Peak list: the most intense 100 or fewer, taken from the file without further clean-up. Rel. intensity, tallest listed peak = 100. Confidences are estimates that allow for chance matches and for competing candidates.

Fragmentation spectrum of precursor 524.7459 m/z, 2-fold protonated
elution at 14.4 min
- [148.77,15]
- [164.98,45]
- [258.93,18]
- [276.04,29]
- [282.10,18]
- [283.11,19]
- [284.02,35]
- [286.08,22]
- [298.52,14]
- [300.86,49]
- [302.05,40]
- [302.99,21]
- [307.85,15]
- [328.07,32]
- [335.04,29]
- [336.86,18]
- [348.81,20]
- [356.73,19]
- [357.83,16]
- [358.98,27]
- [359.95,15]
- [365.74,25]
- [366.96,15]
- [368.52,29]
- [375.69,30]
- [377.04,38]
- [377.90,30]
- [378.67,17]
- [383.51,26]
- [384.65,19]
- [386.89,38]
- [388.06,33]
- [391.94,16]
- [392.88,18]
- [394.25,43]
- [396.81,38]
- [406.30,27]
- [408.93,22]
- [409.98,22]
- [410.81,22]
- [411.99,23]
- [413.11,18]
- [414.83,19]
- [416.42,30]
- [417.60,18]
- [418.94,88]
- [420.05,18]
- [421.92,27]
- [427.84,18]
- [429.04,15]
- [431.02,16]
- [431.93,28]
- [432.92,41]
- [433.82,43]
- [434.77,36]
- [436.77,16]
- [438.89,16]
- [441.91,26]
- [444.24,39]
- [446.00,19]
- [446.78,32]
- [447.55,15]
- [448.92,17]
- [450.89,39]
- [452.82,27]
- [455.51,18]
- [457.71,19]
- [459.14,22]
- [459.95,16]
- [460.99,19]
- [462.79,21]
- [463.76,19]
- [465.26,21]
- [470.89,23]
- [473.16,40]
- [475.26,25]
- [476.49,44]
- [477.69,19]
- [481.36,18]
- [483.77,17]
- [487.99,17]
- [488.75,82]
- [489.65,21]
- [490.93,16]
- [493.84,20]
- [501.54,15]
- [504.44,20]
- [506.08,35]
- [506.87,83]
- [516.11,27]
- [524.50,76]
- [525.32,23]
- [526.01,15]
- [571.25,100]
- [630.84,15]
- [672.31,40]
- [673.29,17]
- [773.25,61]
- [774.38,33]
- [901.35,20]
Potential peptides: {"M(ox)QTTPNANR": "probable, 90%"}
Theoretical neutral mass: 1047.4767 Da | Matched intensity: 13% | Cleavages seen: 4 of 8 | Protein match: Hydrogenase maturation GTPase HydF (hydF, D6GSQ1) | Species: Filifactor alocis | Neutral mass: 1047.477 Da | Order not fixed by the main ion series: P5-R9
What each peak is:
- y5, 571.25
- y7, 773.25
- y6, 672.31
- b3, 377.04
- y7 13C, 774.38
- b2, 276.04
- y8, 901.35
- b2-NH3, 258.93
- y6 13C, 673.29

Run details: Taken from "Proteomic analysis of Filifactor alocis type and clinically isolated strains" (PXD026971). Taxonomy: Filifactor alocis. The sample: material: cells; medium: fastidious anaerobe agar; time: 3 days; extract: tryptic digest (PreOmics iST). The sample was digested using trypsin. Fragmentation was carried out by HCD, with Orbitrap Fusion as the instrument. Low-resolution MS/MS; allow 0.5 m/z on fragment masses.